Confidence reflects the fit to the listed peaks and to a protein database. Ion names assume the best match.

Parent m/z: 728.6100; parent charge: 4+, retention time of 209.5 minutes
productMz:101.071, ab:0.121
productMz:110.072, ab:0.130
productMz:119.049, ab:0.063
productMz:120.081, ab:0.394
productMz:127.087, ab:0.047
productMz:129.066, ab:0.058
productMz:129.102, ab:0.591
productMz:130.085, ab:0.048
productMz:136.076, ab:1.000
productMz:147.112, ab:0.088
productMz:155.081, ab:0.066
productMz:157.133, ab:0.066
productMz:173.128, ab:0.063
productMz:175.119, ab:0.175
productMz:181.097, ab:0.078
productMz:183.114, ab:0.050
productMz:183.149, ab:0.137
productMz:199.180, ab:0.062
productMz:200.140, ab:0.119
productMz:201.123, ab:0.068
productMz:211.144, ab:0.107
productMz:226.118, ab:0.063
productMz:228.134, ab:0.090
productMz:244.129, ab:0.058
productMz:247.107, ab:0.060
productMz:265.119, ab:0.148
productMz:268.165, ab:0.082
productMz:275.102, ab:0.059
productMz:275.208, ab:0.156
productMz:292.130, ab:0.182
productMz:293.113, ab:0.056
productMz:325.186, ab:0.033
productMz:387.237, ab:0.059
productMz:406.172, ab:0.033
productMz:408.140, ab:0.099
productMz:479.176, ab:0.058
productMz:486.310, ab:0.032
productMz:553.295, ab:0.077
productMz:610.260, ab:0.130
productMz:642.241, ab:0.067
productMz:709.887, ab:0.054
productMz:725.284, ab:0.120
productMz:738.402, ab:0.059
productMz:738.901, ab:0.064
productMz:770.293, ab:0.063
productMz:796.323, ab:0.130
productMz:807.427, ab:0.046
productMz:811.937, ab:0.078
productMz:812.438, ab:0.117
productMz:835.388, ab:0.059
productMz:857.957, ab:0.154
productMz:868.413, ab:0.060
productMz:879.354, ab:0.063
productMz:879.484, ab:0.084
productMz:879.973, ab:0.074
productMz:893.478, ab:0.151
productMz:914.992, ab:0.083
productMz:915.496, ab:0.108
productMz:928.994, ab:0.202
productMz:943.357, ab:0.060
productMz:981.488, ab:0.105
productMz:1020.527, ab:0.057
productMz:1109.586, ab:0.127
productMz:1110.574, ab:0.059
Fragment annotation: 101.071 [imm Q], 120.081 [imm F], 129.102 [y1-H2O], 130.085 [y1-NH3], 136.076 [imm Y], 147.112 [y1], 265.119 [a2], 268.165 [int GPL], 275.102 [b2-H2O], 275.208 [y2], 293.113 [b2], 406.172 [int YQN], 408.140 [b3], 479.176 [b4], 553.295 [y4], 642.241 [b5], 709.887 [y12++], 738.402 [y13++], 738.901 [y13++ isotope], 770.293 [b6], 811.937 [y14++], 812.438 [y14++ isotope], 868.413 [y7], 981.488 [y8], 1109.586 [y9]
Possible sequences: {"YEDAYQYQNIFGPLVKLEADYDKK with an M+1 precursor": "75%", "YEDAYQYQN(deam)IFGPLVKLEADYDKK": "10%", "something unlisted": "15%"}
Deamidation and a 13C precursor both add about 1 Da.
Organism: Homo sapiens

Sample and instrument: The material is from Homo sapiens. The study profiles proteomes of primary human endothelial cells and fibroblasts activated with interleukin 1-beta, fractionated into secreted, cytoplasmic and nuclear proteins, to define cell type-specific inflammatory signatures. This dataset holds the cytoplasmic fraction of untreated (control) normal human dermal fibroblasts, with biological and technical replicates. Conditions of this sample: material: primary fibroblasts; treatment: untreated control; extract: cytoplasmic fraction; method: LC-MS/MS data-dependent, Q Exactive, label-free. Digestion enzyme: trypsin. Fragmentation | HCD.